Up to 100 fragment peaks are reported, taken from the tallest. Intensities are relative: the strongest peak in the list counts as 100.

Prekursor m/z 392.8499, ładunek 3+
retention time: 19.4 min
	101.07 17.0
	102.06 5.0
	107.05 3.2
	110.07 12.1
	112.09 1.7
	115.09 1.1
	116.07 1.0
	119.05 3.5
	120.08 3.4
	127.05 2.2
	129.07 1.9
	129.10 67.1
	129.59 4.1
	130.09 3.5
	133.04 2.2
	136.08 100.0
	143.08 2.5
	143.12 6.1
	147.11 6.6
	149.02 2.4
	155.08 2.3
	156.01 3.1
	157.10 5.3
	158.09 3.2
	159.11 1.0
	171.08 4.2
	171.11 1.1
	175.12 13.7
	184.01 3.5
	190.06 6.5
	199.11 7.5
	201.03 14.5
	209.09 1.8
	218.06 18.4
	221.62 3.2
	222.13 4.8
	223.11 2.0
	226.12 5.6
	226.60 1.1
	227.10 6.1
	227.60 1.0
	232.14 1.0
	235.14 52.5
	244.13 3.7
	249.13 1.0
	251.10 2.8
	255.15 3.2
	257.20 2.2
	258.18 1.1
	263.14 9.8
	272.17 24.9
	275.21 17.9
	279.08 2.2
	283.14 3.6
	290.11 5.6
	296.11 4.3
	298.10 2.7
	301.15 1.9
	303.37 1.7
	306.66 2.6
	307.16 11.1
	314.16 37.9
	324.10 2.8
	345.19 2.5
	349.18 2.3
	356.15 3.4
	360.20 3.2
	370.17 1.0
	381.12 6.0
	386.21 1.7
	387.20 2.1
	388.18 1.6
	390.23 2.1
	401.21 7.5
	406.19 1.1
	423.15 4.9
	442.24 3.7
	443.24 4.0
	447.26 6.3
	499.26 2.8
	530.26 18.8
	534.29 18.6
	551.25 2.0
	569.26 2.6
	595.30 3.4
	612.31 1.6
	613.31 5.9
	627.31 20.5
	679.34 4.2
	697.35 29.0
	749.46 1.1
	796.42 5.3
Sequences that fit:
- GC[+57.0215]YVYSGDKK (99%)
Elemental formula: C51H77N13O17S | Calculated mass: 1175.5281 Da | Error: -0.2 ppm | Backbone bonds with an ion: 8 of 9 | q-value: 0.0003 | Observed mass: 1175.528 Da
Peak labels:
  129.10 y1-H2O
  129.59 y2-NH3(2+)
  130.09 y1-NH3
  133.04 immonium C(cam)
  136.08 immonium Y
  147.11 y1
  190.06 a2
  218.06 b2
  257.20 y2-H2O
  258.18 y2-NH3
  275.21 y2
  301.15 GDK internal
  349.18 y6(2+)
  381.12 b3
  388.18 SGDK internal
  390.23 y3
  447.26 y4
  534.29 y5
  679.34 y6-H2O
  697.35 y6
  796.42 y7

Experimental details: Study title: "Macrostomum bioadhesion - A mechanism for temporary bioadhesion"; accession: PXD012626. Biological source: Macrostomum lignano. Sample details: strain: DV1; material: tail tissue; extract: deglycosylated. The peptides come from proteins digested with trypsin. Data were collected with HCD fragmentation on Q Exactive.